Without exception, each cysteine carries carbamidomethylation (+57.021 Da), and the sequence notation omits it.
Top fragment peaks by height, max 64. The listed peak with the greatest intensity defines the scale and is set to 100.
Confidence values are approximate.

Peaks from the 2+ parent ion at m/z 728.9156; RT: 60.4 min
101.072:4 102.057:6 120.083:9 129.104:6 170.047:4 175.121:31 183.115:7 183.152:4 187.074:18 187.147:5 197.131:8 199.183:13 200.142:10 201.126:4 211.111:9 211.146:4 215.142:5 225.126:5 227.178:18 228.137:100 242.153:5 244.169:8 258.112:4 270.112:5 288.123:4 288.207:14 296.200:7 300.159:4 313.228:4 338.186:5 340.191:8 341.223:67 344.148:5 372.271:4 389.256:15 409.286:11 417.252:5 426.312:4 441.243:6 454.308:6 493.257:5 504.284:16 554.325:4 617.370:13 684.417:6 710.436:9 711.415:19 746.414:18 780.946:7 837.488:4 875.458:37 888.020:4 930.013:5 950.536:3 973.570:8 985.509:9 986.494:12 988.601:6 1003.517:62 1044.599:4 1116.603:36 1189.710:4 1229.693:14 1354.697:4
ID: LNLLQEELSELR [99%]
Mods: none
Share of listed intensity explained: 72%
Bond coverage: 10 of 11
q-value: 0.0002
Source protein: Chaperone protein ClpB (clpB, A0AAW9JUB3)
Residues: 443-454
Organism: Carnobacterium maltaromaticum
Precursor neutral mass: 1455.817 Da
Assignments: y1 (175.121), y2 (288.207), y3 (417.252), y4 (504.284), y5 (617.370), y6 (746.414), y7 (875.458), y8 (1003.517), y9 (1116.603), y10 (1229.693), b2 (228.137), b3 (341.223), b4 (454.308), b6 (711.415), y8-H2O (985.509), y8-NH3 (986.494), y8-H2O^2 (493.257), b2-NH3 (211.111), a2 (200.142), a3 (313.228), a4 (426.312), internal-LS-H2O (183.115), internal-LL-CO (199.183), internal-LS (201.126), internal-LL (227.178), internal-LQ (242.153), internal-QE (258.112), immonium Q (101.072), immonium E (102.057)

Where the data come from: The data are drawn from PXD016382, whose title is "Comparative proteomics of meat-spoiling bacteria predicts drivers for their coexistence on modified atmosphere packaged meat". Sample details: material: bacterial cells; medium: meat simulation medium; time: exponential growth phase. Cleavage enzyme: trypsin. Recorded with HCD fragmentation (instrument: Q Exactive HF-X).